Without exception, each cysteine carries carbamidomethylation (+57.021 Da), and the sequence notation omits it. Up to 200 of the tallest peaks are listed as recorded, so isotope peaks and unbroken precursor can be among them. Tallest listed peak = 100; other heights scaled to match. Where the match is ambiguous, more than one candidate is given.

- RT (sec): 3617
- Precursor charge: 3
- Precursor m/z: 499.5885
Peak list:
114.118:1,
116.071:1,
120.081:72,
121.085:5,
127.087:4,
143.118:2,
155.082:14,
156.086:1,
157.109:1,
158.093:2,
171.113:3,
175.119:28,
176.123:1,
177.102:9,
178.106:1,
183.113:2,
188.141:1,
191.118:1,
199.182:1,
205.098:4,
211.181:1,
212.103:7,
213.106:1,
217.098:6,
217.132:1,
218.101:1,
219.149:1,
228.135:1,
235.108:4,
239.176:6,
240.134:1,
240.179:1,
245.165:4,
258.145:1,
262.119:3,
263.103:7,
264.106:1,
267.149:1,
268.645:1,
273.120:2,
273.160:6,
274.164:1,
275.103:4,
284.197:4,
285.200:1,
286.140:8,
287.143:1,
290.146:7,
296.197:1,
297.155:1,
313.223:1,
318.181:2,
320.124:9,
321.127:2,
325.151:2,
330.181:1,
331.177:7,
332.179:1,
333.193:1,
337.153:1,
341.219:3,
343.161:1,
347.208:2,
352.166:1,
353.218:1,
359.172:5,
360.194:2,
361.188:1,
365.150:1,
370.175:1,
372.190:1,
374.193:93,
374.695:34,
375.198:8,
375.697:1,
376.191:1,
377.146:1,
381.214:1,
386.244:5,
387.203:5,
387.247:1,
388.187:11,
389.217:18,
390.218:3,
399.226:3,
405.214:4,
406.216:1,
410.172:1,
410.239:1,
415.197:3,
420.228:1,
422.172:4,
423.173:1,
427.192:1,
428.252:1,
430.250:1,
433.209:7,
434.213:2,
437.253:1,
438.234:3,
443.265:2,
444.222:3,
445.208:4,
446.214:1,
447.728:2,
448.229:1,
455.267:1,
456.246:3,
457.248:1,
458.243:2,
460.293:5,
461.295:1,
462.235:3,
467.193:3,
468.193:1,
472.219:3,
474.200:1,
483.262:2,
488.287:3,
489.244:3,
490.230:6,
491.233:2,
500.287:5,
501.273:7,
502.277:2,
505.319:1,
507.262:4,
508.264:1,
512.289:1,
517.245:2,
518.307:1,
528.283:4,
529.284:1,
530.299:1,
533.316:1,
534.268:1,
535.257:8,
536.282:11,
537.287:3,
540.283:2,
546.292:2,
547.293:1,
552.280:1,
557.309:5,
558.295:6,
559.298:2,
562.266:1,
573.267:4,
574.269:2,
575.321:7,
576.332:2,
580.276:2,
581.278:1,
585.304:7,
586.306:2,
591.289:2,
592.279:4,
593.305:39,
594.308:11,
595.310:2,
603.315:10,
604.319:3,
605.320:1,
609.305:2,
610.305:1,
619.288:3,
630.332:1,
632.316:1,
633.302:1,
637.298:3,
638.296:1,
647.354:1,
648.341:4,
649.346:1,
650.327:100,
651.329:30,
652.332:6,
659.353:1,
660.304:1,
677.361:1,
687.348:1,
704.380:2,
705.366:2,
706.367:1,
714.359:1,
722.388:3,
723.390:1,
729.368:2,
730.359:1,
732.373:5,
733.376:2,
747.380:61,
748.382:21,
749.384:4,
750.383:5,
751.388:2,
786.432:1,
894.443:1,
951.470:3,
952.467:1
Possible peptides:
#1 FDGLLGFPGGFVDR | 0.99
PTMs: none | Calculated mass: 1495.7460 Da | Matched intensity: 76% | Cleavages seen: 12 of 13 | Source protein: Tudor-interacting repair regulator protein (NUDT16L1, Q9BRJ7) | Position in protein: 56-69 | Organism: Homo sapiens | Observed mass: 1495.744 Da | Residues the ladder does not order: F1-D2
What each peak is: 120.081 immonium F, 121.085 immonium F 13C, 127.087 int(PG-28), 143.118 int(GL-28), 155.082 int(PG), 156.086 int(PG) 13C, 157.109 y1-18, 158.093 y1-17, 171.113 int(GL), 175.119 y1, 176.123 y1 13C, 177.102 int(GF-28), 178.106 int(GF-28) 13C, 205.098 int(GF), 212.103 int(PGG), 213.106 int(PGG) 13C, 235.108 a2, 262.119 int(GGF), 263.103 b2, 264.106 b2 13C, 268.645 y4^2, 273.120 y2-17, 284.197 int(GLL), 285.200 int(GLL) 13C, 286.140 int(DGL), 287.143 int(DGL) 13C, 290.146 y2, 297.155 y5^2, 318.181 int(LGF), 320.124 b3, 321.127 b3 13C, 341.219 int(GLLG), 359.172 int(GFPG), 361.188 int(GGFV), 372.190 y3-17, 374.193 y7^2, 374.695 y7^2 13C, 375.198 y7^2 13C2, 375.697 y7^2 13C3, 389.217 y3, 390.218 y3 13C, 399.226 int(DGLL), 405.214 a4, 406.216 a4 13C, 415.197 b4-18, 433.209 b4, 434.213 b4 13C, 447.728 y8^2, 448.229 y8^2 13C, 458.243 int(PGGFV), 528.283 b5-18, 529.284 b5-18 13C, 536.282 y4, 537.287 y4 13C, 546.292 b5, 547.293 b5 13C, 573.267 int(PGGFVD), 574.269 int(PGGFVD) 13C, 575.321 a6, 585.304 b6-18, 586.306 b6-18 13C, 593.305 y5, 594.308 y5 13C, 595.310 y5 13C2, 603.315 b6, 604.319 b6 13C, 605.320 b6 13C2, 632.316 y6-18, 633.302 y6-17, 650.327 y6, 651.329 y6 13C, 652.332 y6 13C2, 722.388 a7, 723.390 a7 13C, 729.368 y7-18, 730.359 y7-17, 732.373 b7-18, 733.376 b7-18 13C, 747.380 y7, 748.382 y7 13C, 749.384 y7 13C2, 750.383 b7, 751.388 b7 13C, 894.443 y8, 951.470 y9, 952.467 y9 13C

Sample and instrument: organism=Homo sapiens. Protease used: trypsin. Fragmented by HCD.